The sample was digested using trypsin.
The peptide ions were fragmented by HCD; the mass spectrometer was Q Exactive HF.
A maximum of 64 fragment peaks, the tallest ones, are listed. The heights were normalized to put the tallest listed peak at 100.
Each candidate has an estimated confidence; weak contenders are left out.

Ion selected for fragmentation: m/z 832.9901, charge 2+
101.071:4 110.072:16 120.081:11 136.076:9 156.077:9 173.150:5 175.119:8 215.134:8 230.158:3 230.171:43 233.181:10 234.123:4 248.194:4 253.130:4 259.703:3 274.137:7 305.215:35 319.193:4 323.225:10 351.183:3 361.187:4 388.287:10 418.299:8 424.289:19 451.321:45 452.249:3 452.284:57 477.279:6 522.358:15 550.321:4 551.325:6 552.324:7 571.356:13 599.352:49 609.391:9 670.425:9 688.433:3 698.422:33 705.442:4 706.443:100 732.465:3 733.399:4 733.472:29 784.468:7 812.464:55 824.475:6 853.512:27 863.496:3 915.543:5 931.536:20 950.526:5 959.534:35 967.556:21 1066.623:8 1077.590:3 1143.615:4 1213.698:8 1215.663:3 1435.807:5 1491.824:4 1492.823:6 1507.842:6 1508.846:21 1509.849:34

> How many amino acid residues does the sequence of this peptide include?
The peptide is 9 residues long.

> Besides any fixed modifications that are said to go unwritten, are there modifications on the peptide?
Affirmative: a TMTpro tag on the N-terminus and a TMTpro tag on K9.

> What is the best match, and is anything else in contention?
1) [TMTpro]-FFVNFPSAK[TMTpro], probability 99%

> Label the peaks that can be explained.
451.321 y1+
522.358 y2+
609.391 y3+
706.443 y4+
853.512 y5+
967.556 y6+
1066.623 y7+
1213.698 y8+
452.284 b1+
599.352 b2+
698.422 b3+
812.464 b4+
959.534 b5+
1143.615 b7+
688.433 y4-H2O+
950.526 y6-NH3+
424.289 a1+
571.356 a2+
670.425 a3+
784.468 a4+
931.536 a5+
824.475 p-NH3++
361.187 internal FVN
120.081 F immonium
305.215 cleaved tag

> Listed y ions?
y1, y2, y3, y4, y5, y6, y7 and y8.

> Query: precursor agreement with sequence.
The m/z should be 832.9864 in theory, so the error is +4.4 ppm.